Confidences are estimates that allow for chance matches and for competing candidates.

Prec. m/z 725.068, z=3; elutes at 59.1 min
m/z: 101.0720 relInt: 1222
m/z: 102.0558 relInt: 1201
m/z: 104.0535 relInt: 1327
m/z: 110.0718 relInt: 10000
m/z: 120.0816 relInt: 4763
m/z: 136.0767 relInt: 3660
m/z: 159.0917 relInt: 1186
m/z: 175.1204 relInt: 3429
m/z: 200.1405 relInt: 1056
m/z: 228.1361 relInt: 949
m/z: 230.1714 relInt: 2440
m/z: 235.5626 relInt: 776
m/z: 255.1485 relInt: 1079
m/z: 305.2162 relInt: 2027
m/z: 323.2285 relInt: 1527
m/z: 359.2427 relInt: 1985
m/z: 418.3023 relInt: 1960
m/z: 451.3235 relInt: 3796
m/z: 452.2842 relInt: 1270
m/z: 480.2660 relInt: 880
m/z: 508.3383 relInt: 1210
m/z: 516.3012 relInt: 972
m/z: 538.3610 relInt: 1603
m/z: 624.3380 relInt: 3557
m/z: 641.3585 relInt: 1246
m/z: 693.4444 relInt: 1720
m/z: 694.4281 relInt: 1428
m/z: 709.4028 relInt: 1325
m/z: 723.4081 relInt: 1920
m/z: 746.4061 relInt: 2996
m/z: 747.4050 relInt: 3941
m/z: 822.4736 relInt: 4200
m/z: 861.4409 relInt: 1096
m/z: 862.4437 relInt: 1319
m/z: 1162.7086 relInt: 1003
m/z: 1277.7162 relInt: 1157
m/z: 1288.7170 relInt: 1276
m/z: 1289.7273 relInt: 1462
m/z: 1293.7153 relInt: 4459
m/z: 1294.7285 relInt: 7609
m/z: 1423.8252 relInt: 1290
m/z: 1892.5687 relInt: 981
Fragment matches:
102.0558	immonium E
104.0535	immonium M
110.0718	immonium H
120.0816	immonium F
159.0917	immonium W
305.2162	intact tag
451.3235	y1
452.2842	b1
480.2660	b6²⁺
508.3383	y2
624.3380	b3
694.4281	y3
723.4081	b4
822.4736	b5
861.4409	y12²⁺
Leading candidate: [TMTpro]-FGDVVHFMELWGK[TMTpro]
How sure: high
Modifications: a TMTpro tag on the N-terminus and a TMTpro tag on K13
Intensity explained: 42%
Cleavages seen: 8 of 12
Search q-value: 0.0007
Protein's organism: Mus musculus

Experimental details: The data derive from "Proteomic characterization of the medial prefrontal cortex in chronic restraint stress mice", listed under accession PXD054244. The sample is from Mus musculus. Proteins were cut into peptides with trypsin. The data come from Orbitrap Fusion Lumos.